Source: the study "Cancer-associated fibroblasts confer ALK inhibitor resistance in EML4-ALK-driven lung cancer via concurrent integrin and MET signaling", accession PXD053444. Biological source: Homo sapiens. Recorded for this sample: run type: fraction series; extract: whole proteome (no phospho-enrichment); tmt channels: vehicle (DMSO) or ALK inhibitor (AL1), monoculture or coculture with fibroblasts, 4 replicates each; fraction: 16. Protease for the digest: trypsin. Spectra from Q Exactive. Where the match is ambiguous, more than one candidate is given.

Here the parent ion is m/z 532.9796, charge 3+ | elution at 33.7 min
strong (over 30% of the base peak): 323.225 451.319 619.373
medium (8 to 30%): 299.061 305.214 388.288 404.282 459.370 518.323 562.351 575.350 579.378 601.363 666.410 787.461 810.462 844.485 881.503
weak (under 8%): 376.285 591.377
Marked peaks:
- cleaved tag, 305.214
- a1, 376.285
- b1, 404.282
- y1, 451.319
- b2, 518.323
- y2-17, 562.351
- y2, 579.378
- a3, 591.377
- b3-18, 601.363
- b3, 619.373
- y3, 666.410
- b5, 787.461
- y5, 810.462
- b6, 844.485
- y6, 881.503
Suggested sequence: [TMTpro]-VNTPAGSSQK[TMTpro] 0.99
Elemental formula: C56[13C]14H119N15[15N]4O22
Calculated monoisotopic mass: 1595.9128 Da
Error: +2.6 ppm
Bond coverage: 9 of 9
From protein: Vacuolar protein sorting-associated protein 72 homolog (VPS72, Q15906)
Precursor neutral mass: 1595.917 Da
Order taken from the database: none